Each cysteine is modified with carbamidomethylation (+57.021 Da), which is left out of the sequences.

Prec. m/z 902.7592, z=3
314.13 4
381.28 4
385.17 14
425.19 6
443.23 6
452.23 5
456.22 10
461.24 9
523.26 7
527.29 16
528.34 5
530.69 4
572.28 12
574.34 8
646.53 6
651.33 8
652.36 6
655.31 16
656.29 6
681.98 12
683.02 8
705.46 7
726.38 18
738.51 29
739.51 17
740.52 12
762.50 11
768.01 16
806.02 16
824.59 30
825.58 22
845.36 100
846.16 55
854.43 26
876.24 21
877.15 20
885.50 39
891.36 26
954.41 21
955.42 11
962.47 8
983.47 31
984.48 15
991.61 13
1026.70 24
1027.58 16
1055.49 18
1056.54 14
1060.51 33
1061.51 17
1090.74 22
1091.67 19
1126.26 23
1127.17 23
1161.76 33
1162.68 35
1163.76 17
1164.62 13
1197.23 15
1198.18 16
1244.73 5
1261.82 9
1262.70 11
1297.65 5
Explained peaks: 314.13: y_2 +ER[Label:13C(6)15N(4)], 385.17: y_3 +A, 456.22: y_4 +A, 527.29: y_5 +A, 655.31: y_6 +Q, 726.38: y_7 +A, 854.43: y_8 +Q, 983.47: y_9 +E, 1297.65: y_12 +NSL, 962.47: y_19²⁺, 1244.73: y_24²⁺, 461.24: b_4, 954.41: b_9, 705.46: b_14²⁺, 762.50: b_15²⁺ +N, 806.02: b_16²⁺ +S, 1026.70: b_20²⁺, 1090.74: b_21²⁺ +Q, 1126.26: b_22²⁺ +A, 1161.76: b_23²⁺ +A, 1197.23: b_24²⁺ +A, 1261.82: b_25²⁺ +E, 443.23: b_4-H2O, 528.34: y_5 13C, 656.29: y_6 13C, 955.42: b_9 13C, 984.48: y_9 13C
Match: M[Oxidation]AEIGEHVAPSEAANSLEQAQAAAER[Label:13C(6)15N(4)] [0.99]
Molecular formula: C104[13C]6H178N30[15N]4O43S; Calculated monoisotopic mass: 2705.2590 Da; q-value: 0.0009; Source protein: Multifunctional protein CAD (CAD, P27708); Neutral mass: 2705.256 Da; Stretches of unproven order: M1-A2, E3-I4, G5-H7, V8-A9, P10-A14

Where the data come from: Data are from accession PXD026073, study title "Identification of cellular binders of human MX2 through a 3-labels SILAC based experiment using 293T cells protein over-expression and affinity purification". Derived from Homo sapiens. Sample conditions: strain: 293T; material: cell lysate; extract: streptavidin affinity purification. Cleavage enzyme: trypsin. Spectra from LTQ Orbitrap Velos. Fragments were measured at unit resolution, so match them within 0.5 m/z.